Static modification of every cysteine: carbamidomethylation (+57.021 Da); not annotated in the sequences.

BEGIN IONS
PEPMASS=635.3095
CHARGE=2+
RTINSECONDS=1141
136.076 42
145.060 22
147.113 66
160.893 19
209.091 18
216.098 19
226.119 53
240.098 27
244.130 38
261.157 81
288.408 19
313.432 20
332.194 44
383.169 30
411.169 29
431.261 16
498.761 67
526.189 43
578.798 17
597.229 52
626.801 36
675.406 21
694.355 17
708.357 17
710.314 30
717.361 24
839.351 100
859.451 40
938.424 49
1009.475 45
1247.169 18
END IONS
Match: SGEHDALEVANK (99%)
Precursor mass error: +3.7 ppm | Bond coverage: 10 of 11 | Neutral mass: 1268.604 Da | Termini: one end was not made by the enzyme | Residues whose order the peaks leave open: S1-G2
Peaks accounted for:
* 145.060 = b2+
* 147.113 = y1+
* 244.130 = y2-NH3+
* 261.157 = y2+
* 332.194 = y3+
* 383.169 = a4+
* 411.169 = b4+
* 431.261 = y4+
* 498.761 = y9++
* 526.189 = b5+
* 597.229 = b6+
* 626.801 = prec-NH3++
* 710.314 = b7+
* 839.351 = b8+
* 859.451 = y8+
* 938.424 = b9+
* 1009.475 = b10+

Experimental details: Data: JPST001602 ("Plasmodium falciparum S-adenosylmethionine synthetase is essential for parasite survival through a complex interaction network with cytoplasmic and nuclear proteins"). Experimental condition: organism: Plasmodium falciparum; strain: NF54; extract: streptavidin pull-down of biotinylated proteins; method: nanoLC-MS/MS Orbitrap Exploris 480 DDA positive mode. Proteolytic enzyme: trypsin. Fragmentation was done with HCD.